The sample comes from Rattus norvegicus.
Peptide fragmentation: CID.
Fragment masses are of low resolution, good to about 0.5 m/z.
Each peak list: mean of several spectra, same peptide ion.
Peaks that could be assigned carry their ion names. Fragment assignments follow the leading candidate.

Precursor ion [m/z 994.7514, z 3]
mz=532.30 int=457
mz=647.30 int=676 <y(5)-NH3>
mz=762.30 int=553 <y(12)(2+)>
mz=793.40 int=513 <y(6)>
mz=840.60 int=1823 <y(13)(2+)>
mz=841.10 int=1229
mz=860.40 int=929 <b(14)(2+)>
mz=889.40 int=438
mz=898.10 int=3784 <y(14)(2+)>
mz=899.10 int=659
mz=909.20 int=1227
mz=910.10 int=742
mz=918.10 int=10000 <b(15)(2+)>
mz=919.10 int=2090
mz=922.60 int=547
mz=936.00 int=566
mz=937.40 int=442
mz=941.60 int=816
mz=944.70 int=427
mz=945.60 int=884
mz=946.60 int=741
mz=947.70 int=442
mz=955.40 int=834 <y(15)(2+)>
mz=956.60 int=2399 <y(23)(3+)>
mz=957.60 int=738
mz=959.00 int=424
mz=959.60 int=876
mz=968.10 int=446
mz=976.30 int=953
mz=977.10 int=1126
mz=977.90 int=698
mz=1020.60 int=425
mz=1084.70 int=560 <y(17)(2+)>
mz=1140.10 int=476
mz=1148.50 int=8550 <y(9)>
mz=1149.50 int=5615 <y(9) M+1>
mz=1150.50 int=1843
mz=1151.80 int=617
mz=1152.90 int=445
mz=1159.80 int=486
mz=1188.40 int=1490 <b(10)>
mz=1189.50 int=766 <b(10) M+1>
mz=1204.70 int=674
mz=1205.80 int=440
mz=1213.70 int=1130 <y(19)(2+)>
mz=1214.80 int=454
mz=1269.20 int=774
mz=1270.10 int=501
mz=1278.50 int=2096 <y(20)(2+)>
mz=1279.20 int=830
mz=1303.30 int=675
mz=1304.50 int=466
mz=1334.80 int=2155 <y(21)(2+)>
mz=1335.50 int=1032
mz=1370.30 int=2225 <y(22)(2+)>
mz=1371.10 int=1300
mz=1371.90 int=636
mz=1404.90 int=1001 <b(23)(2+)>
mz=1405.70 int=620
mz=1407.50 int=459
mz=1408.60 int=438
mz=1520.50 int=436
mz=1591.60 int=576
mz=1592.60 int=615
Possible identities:
1. DKALEEEEEDDRPYDPEEEYNPDR | 99%
Modified residues: none | Chemical formula: C124H180N32O54 | Monoisotopic mass: 2981.2323 Da | Bonds covered: 14 of 23 | Order taken from the database: P13-Y14, P16-E18, E19-D23